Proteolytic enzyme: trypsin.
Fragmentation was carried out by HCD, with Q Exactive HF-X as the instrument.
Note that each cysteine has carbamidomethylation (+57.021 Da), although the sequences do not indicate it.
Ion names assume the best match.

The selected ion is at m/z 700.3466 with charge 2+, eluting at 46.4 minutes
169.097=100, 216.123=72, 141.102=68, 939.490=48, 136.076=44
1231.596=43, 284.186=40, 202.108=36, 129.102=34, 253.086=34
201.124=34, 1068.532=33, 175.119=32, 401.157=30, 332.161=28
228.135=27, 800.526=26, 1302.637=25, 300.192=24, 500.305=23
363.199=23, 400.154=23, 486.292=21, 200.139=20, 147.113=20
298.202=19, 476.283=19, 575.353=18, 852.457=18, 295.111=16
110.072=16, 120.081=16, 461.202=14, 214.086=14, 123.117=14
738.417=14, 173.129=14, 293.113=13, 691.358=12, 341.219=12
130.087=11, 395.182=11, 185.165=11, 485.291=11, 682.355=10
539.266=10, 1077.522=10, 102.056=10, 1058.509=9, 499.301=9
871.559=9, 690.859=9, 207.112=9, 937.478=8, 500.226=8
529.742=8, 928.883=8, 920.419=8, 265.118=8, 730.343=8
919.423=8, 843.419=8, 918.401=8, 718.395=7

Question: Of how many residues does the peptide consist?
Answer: Its length is 12 residues.

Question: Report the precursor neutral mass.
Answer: Evaluating 2 × (m/z − 1.00728) gives 1398.679 Da.

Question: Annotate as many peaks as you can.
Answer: 169.097 is b2, 141.102 is a2, 939.490 is y8, 136.076 is Y immonium, 1231.596 is y10, 1068.532 is y9, 175.119 is y1, 332.161 is b3, 1302.637 is y11, 300.192 is int VIS, 363.199 is y3, 476.283 is y4, 575.353 is y5, 852.457 is y7, 461.202 is b4, 738.417 is y6, 102.056 is E immonium

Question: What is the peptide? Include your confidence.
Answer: PAYESNYVISTR (0.99)

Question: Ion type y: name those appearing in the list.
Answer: y1, y3, y4, y5, y6, y7, y8, y9, y10 and y11.

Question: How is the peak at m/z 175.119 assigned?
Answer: It is y1 at m/z 175.119: the last residue (R), charge 1+.